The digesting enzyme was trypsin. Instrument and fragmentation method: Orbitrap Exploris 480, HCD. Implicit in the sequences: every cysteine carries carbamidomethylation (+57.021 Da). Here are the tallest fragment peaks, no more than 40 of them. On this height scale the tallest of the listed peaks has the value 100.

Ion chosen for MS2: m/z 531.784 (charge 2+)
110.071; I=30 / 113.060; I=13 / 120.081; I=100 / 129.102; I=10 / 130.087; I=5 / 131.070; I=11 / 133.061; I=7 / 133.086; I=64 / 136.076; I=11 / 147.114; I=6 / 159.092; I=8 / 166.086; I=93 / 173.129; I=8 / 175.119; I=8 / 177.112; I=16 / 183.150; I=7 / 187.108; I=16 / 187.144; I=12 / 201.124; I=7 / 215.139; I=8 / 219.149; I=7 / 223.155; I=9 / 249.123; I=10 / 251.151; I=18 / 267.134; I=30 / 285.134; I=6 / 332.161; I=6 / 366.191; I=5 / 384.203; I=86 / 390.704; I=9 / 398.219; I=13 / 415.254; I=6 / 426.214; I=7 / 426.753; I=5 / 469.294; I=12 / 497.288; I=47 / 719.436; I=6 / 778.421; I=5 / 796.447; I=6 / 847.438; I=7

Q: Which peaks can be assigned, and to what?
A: 166.086 y1 +F; 267.134 y2 +T; 384.203 b3 +VFH; 497.288 b4 +L; 249.123 y2-18; 366.191 b3-18; 778.421 b7-18; 219.149 a2; 469.294 a4; 223.155 int. HL-28; 251.151 int. HL; 285.134 int. FH; 398.219 int. FHL; 110.071 imm H; 120.081 imm F

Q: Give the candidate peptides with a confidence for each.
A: VFHLPTTTF
P(correct): 0.98
Other contenders: none found

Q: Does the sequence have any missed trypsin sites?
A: Missed sites: 0.

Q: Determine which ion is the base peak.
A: m/z: 120.081 | Ion: imm F | Description: the immonium ion of phenylalanine

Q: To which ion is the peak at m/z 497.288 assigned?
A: m/z 497.288 is assigned as b4, that is, the first 4 residues (VFHL), charge 1+.

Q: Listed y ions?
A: y1 and y2.